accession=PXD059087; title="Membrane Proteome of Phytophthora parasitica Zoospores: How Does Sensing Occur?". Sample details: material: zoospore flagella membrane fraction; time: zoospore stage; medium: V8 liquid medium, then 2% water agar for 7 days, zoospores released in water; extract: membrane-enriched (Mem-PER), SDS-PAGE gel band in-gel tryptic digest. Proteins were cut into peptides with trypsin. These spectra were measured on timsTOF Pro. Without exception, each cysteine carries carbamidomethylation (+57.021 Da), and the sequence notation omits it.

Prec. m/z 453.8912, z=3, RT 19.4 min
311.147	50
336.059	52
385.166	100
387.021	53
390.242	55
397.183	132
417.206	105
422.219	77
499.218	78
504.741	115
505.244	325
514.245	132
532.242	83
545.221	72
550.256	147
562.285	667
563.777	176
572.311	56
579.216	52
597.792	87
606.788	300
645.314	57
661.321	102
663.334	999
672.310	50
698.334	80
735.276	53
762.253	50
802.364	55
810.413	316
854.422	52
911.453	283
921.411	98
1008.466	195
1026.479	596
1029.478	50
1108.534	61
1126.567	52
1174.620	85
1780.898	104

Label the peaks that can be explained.
390.242 is y3, 504.741 is y9-H2O++, 532.242 is b5-H2O, 550.256 is b5, 562.285 is y5, 597.792 is y11-H2O++, 606.788 is y11++, 645.314 is y6-H2O, 663.334 is y6, 810.413 is y7, 911.453 is y8, 1008.466 is y9-H2O, 1026.479 is y9, 1108.534 is y10-NH3

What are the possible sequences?
FSVDTFTGDDKK (confidence 99%)

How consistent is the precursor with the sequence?
We calculate m/z 453.8857, so the error is +12.0 ppm.

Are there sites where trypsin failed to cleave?
The chain stayed uncut after K11, which makes 1.

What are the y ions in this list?
y3, y5, y6, y7, y8, y9 and y11.